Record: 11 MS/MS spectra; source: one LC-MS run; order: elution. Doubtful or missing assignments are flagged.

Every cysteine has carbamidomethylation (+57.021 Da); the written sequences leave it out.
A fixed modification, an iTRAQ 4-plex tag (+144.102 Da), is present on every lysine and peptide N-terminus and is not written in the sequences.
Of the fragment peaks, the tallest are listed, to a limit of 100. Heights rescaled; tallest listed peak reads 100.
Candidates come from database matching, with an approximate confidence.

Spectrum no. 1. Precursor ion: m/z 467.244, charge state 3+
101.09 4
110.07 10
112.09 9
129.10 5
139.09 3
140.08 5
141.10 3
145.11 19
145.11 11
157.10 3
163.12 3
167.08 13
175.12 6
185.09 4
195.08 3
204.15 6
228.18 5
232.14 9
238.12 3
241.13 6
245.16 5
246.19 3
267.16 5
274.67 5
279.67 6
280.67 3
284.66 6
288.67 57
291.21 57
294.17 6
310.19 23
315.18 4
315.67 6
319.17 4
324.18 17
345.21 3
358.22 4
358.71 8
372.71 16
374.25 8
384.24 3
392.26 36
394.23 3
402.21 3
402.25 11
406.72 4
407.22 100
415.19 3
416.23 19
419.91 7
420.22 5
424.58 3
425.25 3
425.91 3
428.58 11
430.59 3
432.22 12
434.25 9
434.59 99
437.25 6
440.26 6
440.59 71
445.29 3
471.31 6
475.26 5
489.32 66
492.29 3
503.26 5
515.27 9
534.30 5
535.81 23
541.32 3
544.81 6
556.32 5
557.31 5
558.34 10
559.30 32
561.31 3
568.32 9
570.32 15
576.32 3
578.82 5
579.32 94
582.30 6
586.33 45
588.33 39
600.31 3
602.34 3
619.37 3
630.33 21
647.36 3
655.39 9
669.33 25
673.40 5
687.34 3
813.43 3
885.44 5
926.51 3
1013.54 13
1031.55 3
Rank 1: SSTRAPS[Phospho]PTK
Posterior probability: 0.99
Calculated mass: 1398.7112 Da | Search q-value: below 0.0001 | Residues whose order the peaks leave open: none
Assigned peaks: 112.09 [immonium R-NH3], 145.11 [cleaved tag], 204.15 [a1], 232.14 [b1], 245.16 [y3^2], 279.67 [y4-H3PO4^2], 288.67 [b4^2], 291.21 [y1], 315.18 [b5-H2O^2], 315.67 [b5-NH3^2], 319.17 [b2], 324.18 [b5^2], 372.71 [b6^2], 374.25 [y2-H2O], 392.26 [y2], 402.21 [b3-H2O], 407.22 [b7-H3PO4^2], 416.23 [STRA internal], 420.22 [b3], 434.59 [precursor-H3PO4^3], 471.31 [y3-H2O], 489.32 [y3], 492.29 [y8-H3PO4^2], 535.81 [y9-H3PO4^2], 558.34 [y4-H3PO4], 559.30 [b4-NH3], 576.32 [b4], 619.37 [a5], 630.33 [b5-NH3], 647.36 [b5], 655.39 [y5-H3PO4], 813.43 [b7-H3PO4]

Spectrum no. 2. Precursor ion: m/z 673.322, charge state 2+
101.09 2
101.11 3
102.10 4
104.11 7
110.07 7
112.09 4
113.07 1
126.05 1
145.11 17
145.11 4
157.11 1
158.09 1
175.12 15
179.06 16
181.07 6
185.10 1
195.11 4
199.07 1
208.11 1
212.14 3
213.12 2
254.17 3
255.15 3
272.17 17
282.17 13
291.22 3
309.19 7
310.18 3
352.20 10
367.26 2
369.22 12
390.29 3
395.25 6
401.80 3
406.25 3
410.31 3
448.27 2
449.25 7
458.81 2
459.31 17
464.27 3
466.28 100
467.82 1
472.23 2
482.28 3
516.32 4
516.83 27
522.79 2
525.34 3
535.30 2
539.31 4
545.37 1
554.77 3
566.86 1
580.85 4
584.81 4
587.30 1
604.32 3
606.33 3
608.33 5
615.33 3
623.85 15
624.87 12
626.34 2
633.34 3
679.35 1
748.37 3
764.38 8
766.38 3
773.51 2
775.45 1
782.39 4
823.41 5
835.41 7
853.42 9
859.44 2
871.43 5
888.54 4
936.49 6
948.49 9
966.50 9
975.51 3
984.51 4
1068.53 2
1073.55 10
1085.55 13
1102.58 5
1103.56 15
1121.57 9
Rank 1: HLSGSSS[Phospho]PPPR
Posterior probability: 0.98
Calculated mass: 1344.6309 Da | Residues whose order the peaks leave open: S6-S7
Assigned peaks: 110.07 [immonium H], 112.09 [immonium R-NH3], 145.11 [cleaved tag], 157.11 [y1-H2O], 158.09 [y1-NH3], 175.12 [y1], 195.11 [PP internal], 254.17 [a1], 255.15 [y2-NH3], 272.17 [y2], 282.17 [b1], 352.20 [y3-NH3], 367.26 [a2], 369.22 [y3], 395.25 [b2], 448.27 [y4-H2O], 449.25 [y4-NH3], 464.27 [b3-H2O], 466.28 [y4], 482.28 [b3], 535.30 [y5-H3PO4], 539.31 [b4], 608.33 [b5-H2O], 626.34 [b5], 766.38 [y8-H3PO4], 782.39 [b7-H3PO4], 853.42 [y9-H3PO4], 966.50 [y10-H3PO4], 1073.55 [b10-H3PO4]

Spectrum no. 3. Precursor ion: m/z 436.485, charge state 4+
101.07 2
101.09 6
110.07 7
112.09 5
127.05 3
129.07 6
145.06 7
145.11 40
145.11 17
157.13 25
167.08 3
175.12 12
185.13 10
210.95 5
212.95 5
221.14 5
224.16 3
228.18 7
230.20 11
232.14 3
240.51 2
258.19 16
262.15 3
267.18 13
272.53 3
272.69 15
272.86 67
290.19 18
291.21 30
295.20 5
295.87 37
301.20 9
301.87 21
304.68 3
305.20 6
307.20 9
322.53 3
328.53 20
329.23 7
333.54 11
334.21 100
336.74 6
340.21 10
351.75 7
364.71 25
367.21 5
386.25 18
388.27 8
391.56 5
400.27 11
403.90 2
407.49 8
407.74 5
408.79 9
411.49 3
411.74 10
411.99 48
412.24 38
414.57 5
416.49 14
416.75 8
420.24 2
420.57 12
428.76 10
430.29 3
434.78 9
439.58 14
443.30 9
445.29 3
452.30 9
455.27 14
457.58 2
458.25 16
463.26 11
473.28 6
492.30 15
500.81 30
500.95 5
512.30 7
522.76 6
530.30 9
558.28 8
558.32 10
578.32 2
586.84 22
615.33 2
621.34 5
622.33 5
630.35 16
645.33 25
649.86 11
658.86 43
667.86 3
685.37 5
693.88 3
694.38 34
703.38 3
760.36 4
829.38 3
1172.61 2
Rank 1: LAGSGDDS[Phospho]PKRK
Posterior probability: 0.99
Calculated mass: 1741.9089 Da | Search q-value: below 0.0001 | Residues whose order the peaks leave open: none
Assigned peaks: 112.09 [immonium R-NH3], 145.11 [cleaved tag], 224.16 [y2^2], 230.20 [a1], 240.51 [y3^3], 258.19 [b1], 272.86 [y4^3], 291.21 [y1], 329.23 [b2], 351.75 [y3-NH3^2], 386.25 [b3], 400.27 [y4-NH3^2], 408.79 [y4^2], 411.99 [precursor-H3PO4^4], 412.24 [precursor-H3PO4^4 M+1], 430.29 [y2-NH3], 443.30 [y5-H3PO4^2], 445.29 [a4], 455.27 [b4-H2O], 473.28 [b4], 500.81 [y6-H3PO4^2], 512.30 [b5-H2O], 530.30 [b5], 558.32 [y7-H3PO4^2], 586.84 [y8-H3PO4^2], 630.35 [y9-H3PO4^2], 645.33 [b6], 658.86 [y10-H3PO4^2], 694.38 [y11-H3PO4^2], 760.36 [b7], 829.38 [b8-H3PO4]

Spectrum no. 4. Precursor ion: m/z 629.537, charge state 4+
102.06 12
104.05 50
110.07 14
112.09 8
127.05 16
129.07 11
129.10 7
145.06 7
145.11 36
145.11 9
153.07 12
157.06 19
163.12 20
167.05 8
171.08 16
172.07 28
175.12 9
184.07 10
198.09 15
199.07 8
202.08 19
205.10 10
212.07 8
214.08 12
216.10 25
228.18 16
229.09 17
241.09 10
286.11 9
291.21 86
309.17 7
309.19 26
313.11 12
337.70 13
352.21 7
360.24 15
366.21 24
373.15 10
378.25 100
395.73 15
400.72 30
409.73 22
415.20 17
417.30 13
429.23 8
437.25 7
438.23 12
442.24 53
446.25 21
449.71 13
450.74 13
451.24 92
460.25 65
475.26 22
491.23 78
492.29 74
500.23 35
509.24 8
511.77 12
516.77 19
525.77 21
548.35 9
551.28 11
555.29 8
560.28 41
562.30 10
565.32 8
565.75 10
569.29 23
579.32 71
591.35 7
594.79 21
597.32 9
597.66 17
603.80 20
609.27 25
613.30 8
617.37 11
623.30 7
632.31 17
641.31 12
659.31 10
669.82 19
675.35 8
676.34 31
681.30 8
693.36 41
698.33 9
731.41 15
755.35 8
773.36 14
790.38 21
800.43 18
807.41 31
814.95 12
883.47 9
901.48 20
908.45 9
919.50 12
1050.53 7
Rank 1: KMS[Phospho]GGSTMSSGGGNTNNSNSK
Posterior probability: 0.99
Calculated mass: 2514.1205 Da | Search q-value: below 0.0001 | Residues whose order the peaks leave open: S3-G5, S6-T7, M8-N14
Assigned peaks: 104.05 [immonium M], 127.05 [GS-H2O internal], 145.06 [GS internal], 145.11 [cleaved tag], 172.07 [GN internal], 184.07 [NS-H2O internal], 198.09 [NT-H2O internal], 202.08 [NS internal], 216.10 [NT internal], 229.09 [NN internal], 286.11 [GGGN internal], 291.21 [y1], 309.19 [b3-H3PO4^2], 337.70 [b4-H3PO4^2], 360.24 [y2-H2O], 366.21 [b5-H3PO4^2], 378.25 [y2], 409.73 [b6-H3PO4^2], 415.20 [b5^2], 417.30 [b1], 449.71 [b6-H2O^2], 460.25 [b7-H3PO4^2], 475.26 [y3-NH3], 492.29 [y3], 500.23 [b7-H2O^2], 509.24 [b7^2], 525.77 [b8-H3PO4^2], 548.35 [b2], 562.30 [y4-NH3], 565.75 [b8-H2O^2], 569.29 [b9-H3PO4^2], 579.32 [y4], 609.27 [b9-H2O^2], 617.37 [b3-H3PO4], 641.31 [b11-H3PO4^2], 669.82 [b12-H3PO4^2], 675.35 [y5-H2O], 676.34 [y5-NH3], 681.30 [b11-H2O^2], 693.36 [y5], 698.33 [b13-H3PO4^2], 731.41 [b5-H3PO4], 790.38 [y6-NH3], 807.41 [y6], 908.45 [y7], 919.50 [b7-H3PO4], 1050.53 [b8-H3PO4]

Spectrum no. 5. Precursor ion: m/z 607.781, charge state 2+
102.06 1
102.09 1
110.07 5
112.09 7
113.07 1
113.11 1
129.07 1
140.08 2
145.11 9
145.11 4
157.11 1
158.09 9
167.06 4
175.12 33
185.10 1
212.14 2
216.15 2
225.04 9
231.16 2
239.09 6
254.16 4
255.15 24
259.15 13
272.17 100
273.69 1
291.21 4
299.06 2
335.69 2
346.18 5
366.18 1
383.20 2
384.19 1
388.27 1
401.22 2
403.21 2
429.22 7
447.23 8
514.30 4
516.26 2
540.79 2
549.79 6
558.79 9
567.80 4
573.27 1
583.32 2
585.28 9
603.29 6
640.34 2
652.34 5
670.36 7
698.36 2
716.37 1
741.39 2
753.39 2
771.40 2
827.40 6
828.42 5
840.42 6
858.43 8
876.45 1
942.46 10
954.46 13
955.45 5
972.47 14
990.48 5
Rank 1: NSTSS[Phospho]IEPR
Posterior probability: 0.75
Runners-up: NSTS[Phospho]SIEPR (0.25)
Assigned peaks (first sequence): 102.06 [immonium E], 112.09 [immonium R-NH3], 145.11 [cleaved tag], 157.11 [y1-H2O], 158.09 [y1-NH3], 175.12 [y1], 231.16 [a1], 254.16 [y2-H2O], 255.15 [y2-NH3], 259.15 [b1], 272.17 [y2], 346.18 [b2], 383.20 [y3-H2O], 384.19 [y3-NH3], 401.22 [y3], 429.22 [b3-H2O], 447.23 [b3], 514.30 [y4], 516.26 [b4-H2O], 558.79 [precursor-H3PO4^2], 583.32 [y5-H3PO4], 603.29 [b5-H3PO4], 670.36 [y6-H3PO4], 716.37 [b6-H3PO4], 771.40 [y7-H3PO4], 858.43 [y8-H3PO4], 942.46 [b8-H3PO4]

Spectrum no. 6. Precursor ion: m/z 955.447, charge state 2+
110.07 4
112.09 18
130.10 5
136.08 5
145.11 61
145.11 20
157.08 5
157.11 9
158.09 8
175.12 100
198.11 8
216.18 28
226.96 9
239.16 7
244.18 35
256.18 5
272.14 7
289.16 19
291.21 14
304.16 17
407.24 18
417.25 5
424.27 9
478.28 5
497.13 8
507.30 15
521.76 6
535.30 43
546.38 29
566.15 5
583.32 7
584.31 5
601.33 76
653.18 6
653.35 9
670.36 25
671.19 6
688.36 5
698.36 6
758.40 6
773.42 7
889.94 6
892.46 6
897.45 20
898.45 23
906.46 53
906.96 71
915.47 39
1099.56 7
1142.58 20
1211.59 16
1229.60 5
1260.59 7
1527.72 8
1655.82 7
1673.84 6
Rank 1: VYQYSNSRS[Phospho]PSLER
Posterior probability: 0.90
Calculated mass: 1908.8853 Da | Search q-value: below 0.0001 | Residues whose order the peaks leave open: S5-R8, P10-S11
Assigned peaks: 112.09 [immonium R-NH3], 136.08 [immonium Y], 145.11 [cleaved tag], 157.11 [y1-H2O], 158.09 [y1-NH3], 175.12 [y1], 216.18 [a1], 244.18 [b1], 304.16 [y2], 407.24 [b2], 417.25 [y3], 507.30 [a3], 535.30 [b3], 583.32 [y5-H2O], 601.33 [y5], 698.36 [b4], 906.46 [precursor-H3PO4^2], 906.96 [precursor-H3PO4^2 M+1], 1142.58 [b8], 1211.59 [b9-H3PO4]

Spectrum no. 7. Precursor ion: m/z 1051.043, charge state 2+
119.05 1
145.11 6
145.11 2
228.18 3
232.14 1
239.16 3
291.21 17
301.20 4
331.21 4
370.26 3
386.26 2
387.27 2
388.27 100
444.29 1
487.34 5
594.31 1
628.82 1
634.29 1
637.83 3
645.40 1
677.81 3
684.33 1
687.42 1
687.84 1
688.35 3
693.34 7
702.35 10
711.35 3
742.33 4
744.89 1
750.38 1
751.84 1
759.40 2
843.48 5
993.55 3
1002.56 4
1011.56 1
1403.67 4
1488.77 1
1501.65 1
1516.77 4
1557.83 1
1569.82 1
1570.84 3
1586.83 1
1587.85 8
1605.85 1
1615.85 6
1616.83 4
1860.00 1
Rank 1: SVISRSS[Phospho]QSESEIVPK
Posterior probability: 0.45
Runners-up: SVISRS[Phospho]SQSESEIVPK (0.30); SVISRSSQS[Phospho]ESEIVPK (0.20)
Assigned peaks (first sequence): 145.11 [cleaved tag], 232.14 [b1], 291.21 [y1], 331.21 [b2], 370.26 [y2-H2O], 388.27 [y2], 444.29 [b3], 487.34 [y3], 594.31 [b10-H3PO4^2], 634.29 [b10-H2O^2], 637.83 [b11-H3PO4^2], 677.81 [b11-H2O^2], 687.42 [b5], 702.35 [b12-H3PO4^2], 742.33 [b12-H2O^2], 843.48 [b7-H3PO4], 1516.77 [b13-H3PO4], 1615.85 [b14-H3PO4]

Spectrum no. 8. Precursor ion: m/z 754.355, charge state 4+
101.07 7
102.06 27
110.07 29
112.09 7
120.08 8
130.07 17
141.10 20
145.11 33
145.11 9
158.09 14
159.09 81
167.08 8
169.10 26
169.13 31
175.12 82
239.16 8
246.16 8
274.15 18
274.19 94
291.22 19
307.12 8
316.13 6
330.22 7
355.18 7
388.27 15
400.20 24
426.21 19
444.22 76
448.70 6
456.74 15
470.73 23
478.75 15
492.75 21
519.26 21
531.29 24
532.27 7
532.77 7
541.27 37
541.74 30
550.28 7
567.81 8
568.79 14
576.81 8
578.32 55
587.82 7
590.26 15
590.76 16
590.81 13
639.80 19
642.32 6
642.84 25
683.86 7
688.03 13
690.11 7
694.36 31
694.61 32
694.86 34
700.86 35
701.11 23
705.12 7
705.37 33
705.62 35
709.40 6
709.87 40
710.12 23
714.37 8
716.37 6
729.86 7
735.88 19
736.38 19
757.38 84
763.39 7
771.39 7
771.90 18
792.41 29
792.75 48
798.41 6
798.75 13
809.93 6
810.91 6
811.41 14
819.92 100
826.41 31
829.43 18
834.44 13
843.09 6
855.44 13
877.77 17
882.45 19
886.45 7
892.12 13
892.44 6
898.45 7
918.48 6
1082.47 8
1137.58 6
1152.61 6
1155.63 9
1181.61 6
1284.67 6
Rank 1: ETS[Phospho]PTRGEPVPAWEGKS[Phospho]PEQEVR
Posterior probability: 0.80
Runners-up: ET[Phospho]SPTRGEPVPAWEGKS[Phospho]PEQEVR (0.10); ETSPT[Phospho]RGEPVPAWEGKS[Phospho]PEQEVR (0.05)
Assigned peaks (first sequence): 101.07 [immonium Q], 102.06 [immonium E], 112.09 [immonium R-NH3], 141.10 [PA-CO internal], 145.11 [cleaved tag], 158.09 [y1-NH3], 159.09 [immonium W], 169.10 [PA internal], 175.12 [y1], 246.16 [a1], 274.15 [b1], 274.19 [y2], 316.13 [WE internal], 330.22 [GK internal], 355.18 [PAW internal], 444.22 [b3-H3PO4], 448.70 [b6^2], 492.75 [b8-H3PO4^2], 531.29 [y4], 541.27 [b4-H3PO4], 541.74 [b8^2], 578.32 [y9-H3PO4^2], 590.26 [b9^2], 590.76 [b9^2 M+1], 590.81 [b10-H3PO4^2], 639.80 [b10^2], 642.32 [b5-H3PO4], 642.84 [y10-H3PO4^2], 729.86 [precursor-H3PO4^4], 735.88 [y11-H3PO4^2], 736.38 [y11-H3PO4^2 M+1], 757.38 [y6], 771.39 [y12-H3PO4^2], 819.92 [y13-H3PO4^2], 826.41 [y7-H3PO4], 855.44 [b7-H3PO4], 1082.47 [b8], 1155.63 [y9-H3PO4], 1284.67 [y10-H3PO4]

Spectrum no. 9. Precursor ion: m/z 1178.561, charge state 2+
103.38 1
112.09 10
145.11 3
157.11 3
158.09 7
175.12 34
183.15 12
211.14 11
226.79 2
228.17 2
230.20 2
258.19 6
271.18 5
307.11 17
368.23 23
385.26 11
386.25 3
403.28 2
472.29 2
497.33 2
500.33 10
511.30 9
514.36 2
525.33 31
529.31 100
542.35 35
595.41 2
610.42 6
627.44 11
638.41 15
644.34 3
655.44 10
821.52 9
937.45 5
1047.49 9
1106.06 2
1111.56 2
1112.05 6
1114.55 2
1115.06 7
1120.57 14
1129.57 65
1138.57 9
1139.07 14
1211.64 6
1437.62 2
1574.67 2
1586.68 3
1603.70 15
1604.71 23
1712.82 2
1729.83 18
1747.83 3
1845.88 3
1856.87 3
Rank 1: LQRLPS[Phospho]SSSEMGSQDGSPLR
Posterior probability: 0.85
Calculated mass: 2355.1012 Da | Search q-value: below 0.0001 | Residues whose order the peaks leave open: P5-S6, S7-E10, M11-Q14, P18-L19
Assigned peaks: 112.09 [immonium R-NH3], 145.11 [cleaved tag], 157.11 [y1-H2O], 158.09 [y1-NH3], 175.12 [y1], 183.15 [LP-CO internal], 211.14 [LP internal], 230.20 [a1], 258.19 [b1], 271.18 [y2-NH3], 368.23 [y3-NH3], 385.26 [y3], 386.25 [b2], 472.29 [y4], 511.30 [y5-H2O], 514.36 [a3], 525.33 [b3-NH3], 529.31 [y5], 542.35 [b3], 627.44 [a4], 638.41 [b4-NH3], 644.34 [y6], 655.44 [b4], 821.52 [b6-H3PO4], 937.45 [b17-H3PO4^2], 1047.49 [y10], 1129.57 [precursor-H3PO4^2], 1211.64 [b10-H3PO4], 1437.62 [y14], 1603.70 [y16-H3PO4], 1604.71 [y16-H3PO4 M+1], 1729.83 [b15-H3PO4]

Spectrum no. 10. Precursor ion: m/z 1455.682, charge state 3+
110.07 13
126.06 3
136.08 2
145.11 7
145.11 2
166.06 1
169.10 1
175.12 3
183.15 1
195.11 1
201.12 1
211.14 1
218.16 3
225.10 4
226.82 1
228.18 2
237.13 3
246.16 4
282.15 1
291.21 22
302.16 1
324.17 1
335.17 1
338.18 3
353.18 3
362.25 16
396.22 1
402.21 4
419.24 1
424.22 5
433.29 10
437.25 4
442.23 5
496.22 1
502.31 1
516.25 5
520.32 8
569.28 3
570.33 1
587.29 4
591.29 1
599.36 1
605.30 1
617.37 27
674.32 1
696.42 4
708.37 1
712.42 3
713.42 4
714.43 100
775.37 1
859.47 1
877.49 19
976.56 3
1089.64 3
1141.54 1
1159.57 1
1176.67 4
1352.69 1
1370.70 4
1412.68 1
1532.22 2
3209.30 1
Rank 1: TSSNAS[Phospho]TISGRLS[Phospho]PIMTEQDDLGDGDVHSLVYPPSAAK
Posterior probability: 0.20
Runners-up: TSS[Phospho]NASTISGRLS[Phospho]PIMTEQDDLGDGDVHSLVYPPSAAK (0.10); TS[Phospho]SNASTISGRLS[Phospho]PIMTEQDDLGDGDVHSLVYPPSAAK (0.05); TSSNAS[Phospho]TISGRLSPIMTEQDDLGDGDVHS[Phospho]LVYPPSAAK (0.05)
Assigned peaks (first sequence): 110.07 [immonium H], 136.08 [immonium Y], 145.11 [cleaved tag], 183.15 [PI-CO internal], 195.11 [PP internal], 201.12 [IS internal], 211.14 [PI internal], 218.16 [a1], 225.10 [HS internal], 237.13 [VH internal], 246.16 [b1], 282.15 [PPS internal], 291.21 [y1], 324.17 [VHS internal], 338.18 [HSL internal], 353.18 [PPSA internal], 362.25 [y2], 402.21 [b3-H2O], 424.22 [PPSAA internal], 433.29 [y3], 437.25 [VHSL internal], 502.31 [y4-H2O], 516.25 [b4-H2O], 520.32 [y4], 587.29 [b5-H2O], 599.36 [y5-H2O], 605.30 [b5], 617.37 [y5], 674.32 [b6-H3PO4], 696.42 [y6-H2O], 714.43 [y6], 775.37 [b7-H3PO4], 859.47 [y7-H2O], 877.49 [y7], 976.56 [y8], 1089.64 [y9], 1176.67 [y10]

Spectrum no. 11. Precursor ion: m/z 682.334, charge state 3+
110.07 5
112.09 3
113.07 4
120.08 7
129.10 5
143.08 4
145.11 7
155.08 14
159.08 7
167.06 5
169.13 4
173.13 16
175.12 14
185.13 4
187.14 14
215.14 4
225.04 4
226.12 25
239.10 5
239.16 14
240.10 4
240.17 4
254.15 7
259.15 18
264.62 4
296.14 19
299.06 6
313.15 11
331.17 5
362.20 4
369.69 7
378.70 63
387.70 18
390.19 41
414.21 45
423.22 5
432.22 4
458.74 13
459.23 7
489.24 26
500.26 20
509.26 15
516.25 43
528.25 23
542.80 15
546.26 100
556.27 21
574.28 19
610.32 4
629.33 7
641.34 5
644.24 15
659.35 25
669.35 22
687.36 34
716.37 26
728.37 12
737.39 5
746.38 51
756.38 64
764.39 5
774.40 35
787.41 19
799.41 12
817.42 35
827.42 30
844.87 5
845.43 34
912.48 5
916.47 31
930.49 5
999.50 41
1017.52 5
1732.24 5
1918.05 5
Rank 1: NMPSLSAATLASLGGTSS[Phospho]R
Posterior probability: 0.65
Runners-up: NMPSLSAATLASLGGTS[Phospho]SR (0.30)
Assigned peaks (first sequence): 112.09 [immonium R-NH3], 143.08 [AA internal], 145.11 [cleaved tag], 159.08 [SA internal], 175.12 [y1], 185.13 [LA internal], 187.14 [TL-CO internal], 215.14 [TL internal], 259.15 [b1], 331.17 [y3-H3PO4], 362.20 [a2], 390.19 [b2], 432.22 [y4-H3PO4], 489.24 [y5-H3PO4], 546.26 [y6-H3PO4], 556.27 [b4-H2O], 574.28 [b4], 644.24 [y6], 659.35 [y7-H3PO4], 669.35 [b5-H2O], 687.36 [b5], 746.38 [y8-H3PO4], 756.38 [b6-H2O], 774.40 [b6], 817.42 [y9-H3PO4], 827.42 [b7-H2O], 845.43 [b7], 916.47 [b8], 930.49 [y10-H3PO4], 999.50 [b9-H2O], 1017.52 [b9]

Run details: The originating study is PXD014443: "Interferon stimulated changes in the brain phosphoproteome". The sample derives from Mus musculus. The sample: material: primary astrocytes; extract: singly phosphorylated peptides; fraction: 2. Peptides were produced with trypsin as the protease. Instrument | Q Exactive.